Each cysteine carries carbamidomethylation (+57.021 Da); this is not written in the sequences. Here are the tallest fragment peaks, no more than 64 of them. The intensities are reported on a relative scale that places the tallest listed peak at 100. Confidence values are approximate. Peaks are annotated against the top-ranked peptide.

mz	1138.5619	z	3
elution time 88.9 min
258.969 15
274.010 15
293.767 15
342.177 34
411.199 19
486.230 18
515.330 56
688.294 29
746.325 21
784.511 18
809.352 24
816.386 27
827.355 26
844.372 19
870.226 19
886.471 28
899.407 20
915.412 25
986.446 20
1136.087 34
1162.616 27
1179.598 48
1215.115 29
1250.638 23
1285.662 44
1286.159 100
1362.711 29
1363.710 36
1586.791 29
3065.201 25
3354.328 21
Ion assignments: y4 515.330 | y7 +QQD 886.471 | y9 +YI 1162.616 | y11 +AE 1362.711 | y13 +SH 1586.791 | y25^2+ 1285.662 | y27^2+ +GV 1363.710 | b4 342.177 | b6 +SG 486.230 | b8 +SD 688.294 | b10 +GV 844.372 | b11 +A 915.412 | b12 +A 986.446 | b5-18 411.199 | b10-17 827.355 | a10 816.386 | y25^2+ M+1 1286.159
ID: AGVNSGSDGVAAASPAGSGVSKSHAEYIQQDVLQR (probable, 90%)
PTMs: none; Formula: C142H229N45O53; Calculated monoisotopic mass: 3412.6607 Da; Matched intensity: 63%; Bond coverage: 11 of 34; From protein: Uncharacterized protein (LtaPh_1612200, A0A640KCQ4); Residues: 1195-1229

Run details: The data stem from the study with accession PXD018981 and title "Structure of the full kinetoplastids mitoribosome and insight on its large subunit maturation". Organisms in this study: Leishmania tarentolae and Trypanosoma cruzi cruzi. The digesting enzyme was trypsin. Source instrument: Q Exactive.